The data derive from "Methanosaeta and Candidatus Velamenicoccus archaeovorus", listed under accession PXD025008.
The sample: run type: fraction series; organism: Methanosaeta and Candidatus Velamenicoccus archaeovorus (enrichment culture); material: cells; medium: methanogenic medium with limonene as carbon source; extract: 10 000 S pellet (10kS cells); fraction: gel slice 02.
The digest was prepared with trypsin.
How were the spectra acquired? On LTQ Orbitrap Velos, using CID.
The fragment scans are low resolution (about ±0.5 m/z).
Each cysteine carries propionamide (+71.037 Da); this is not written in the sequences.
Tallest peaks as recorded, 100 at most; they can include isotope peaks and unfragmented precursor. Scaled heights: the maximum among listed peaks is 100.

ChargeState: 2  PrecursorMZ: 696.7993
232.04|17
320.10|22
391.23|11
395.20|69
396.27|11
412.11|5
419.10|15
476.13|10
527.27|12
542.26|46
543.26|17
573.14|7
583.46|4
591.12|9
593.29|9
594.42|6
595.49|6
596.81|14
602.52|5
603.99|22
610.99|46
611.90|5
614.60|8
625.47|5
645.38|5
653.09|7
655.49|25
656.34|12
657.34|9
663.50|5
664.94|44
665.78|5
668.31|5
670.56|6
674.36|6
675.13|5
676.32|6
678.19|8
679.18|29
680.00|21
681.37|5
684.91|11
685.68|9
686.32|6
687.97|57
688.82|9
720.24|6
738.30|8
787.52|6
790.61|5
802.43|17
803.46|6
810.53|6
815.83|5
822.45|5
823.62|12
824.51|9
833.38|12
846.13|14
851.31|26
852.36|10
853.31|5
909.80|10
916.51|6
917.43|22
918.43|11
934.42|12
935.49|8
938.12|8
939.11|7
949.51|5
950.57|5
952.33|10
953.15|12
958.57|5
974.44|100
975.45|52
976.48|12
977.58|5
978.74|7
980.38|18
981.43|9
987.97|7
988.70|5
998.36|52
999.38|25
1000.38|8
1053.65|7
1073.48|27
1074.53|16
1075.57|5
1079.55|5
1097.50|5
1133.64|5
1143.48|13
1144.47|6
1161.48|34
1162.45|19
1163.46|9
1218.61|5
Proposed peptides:
1. GDM(ox)VGDM(ox)LFYGR | 0.99
Elemental formula: C59H89N15O20S2; Monoisotopic mass: 1391.5850 Da; Precursor mass error: -0.7 ppm; Precursor neutral mass: 1391.584 Da; Residues the ladder does not order: none
Fragment ions: 232.04 -> y(2) | 320.10 -> b(3) | 391.23 -> a(4) | 395.20 -> y(3) | 396.27 -> y(3) iso1 | 419.10 -> b(4) | 476.13 -> b(5) | 542.26 -> y(4) | 543.26 -> y(4) iso1 | 573.14 -> b(6)-H2O | 591.12 -> b(6) | 610.99 -> y(10)(2+) | 655.49 -> y(5) | 656.34 -> y(5) iso1 | 668.31 -> y(11)(2+) | 687.97 -> p-H2O(2+) | 720.24 -> b(7)-H2O | 738.30 -> b(7) | 802.43 -> y(6) | 803.46 -> y(6) iso1 | 833.38 -> b(8)-H2O | 851.31 -> b(8) | 852.36 -> b(8) iso1 | 917.43 -> y(7) | 918.43 -> y(7) iso1 | 974.44 -> y(8) | 975.45 -> y(8) iso1 | 980.38 -> b(9)-H2O | 981.43 -> b(9)-H2O iso1 | 998.36 -> b(9) | 999.38 -> b(9) iso1 | 1073.48 -> y(9) | 1074.53 -> y(9) iso1 | 1143.48 -> b(10)-H2O | 1144.47 -> b(10)-H2O iso1 | 1161.48 -> b(10) | 1162.45 -> b(10) iso1 | 1218.61 -> b(11)